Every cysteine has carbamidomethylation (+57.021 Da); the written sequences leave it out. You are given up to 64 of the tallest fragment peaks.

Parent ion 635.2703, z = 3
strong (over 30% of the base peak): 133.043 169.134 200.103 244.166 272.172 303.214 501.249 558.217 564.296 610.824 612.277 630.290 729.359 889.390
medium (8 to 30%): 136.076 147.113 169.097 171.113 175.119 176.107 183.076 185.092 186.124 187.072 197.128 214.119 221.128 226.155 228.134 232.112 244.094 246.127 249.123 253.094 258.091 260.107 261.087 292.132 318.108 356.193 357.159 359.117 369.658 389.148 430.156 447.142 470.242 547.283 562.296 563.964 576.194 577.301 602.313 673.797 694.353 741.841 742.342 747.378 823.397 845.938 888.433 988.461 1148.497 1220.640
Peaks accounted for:
Imm-C(cam): 133.043
y_1: 147.113
b_2-NH3: 183.076
b_2: 200.103
y_2-H2O: 226.155
y_2: 244.166
int QDD: 359.117
int CVE: 389.148
b_4: 430.156
y_4: 501.249
b_5: 558.217
y_5-H2O: 612.277
y_5: 630.290
y_11^2: 673.797
y_6: 729.359
y_7: 889.390
y_8: 988.461
y_9: 1148.497
Proposed peptides:
1. AQDDQPTCVCVEPCPK	99%
Chemical formula: C76H122N22O29S3; Theoretical neutral mass: 1902.7910 Da; Precursor mass error: -1.0 ppm; Intensity explained: 35%; Protein match: Kazal-like domain-containing protein (NEMVEDRAFT_v1g107508, A7S7B8); Protein's organism: Nematostella vectensis; Termini: one end was not made by the enzyme; Order not shown by the fragments: A1-Q2, P6-T7, P13-C14

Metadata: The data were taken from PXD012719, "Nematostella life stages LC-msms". Organism of origin: Nematostella vectensis. The proteins had been digested by trypsin. MS2 spectra: HCD, acquired on Q Exactive.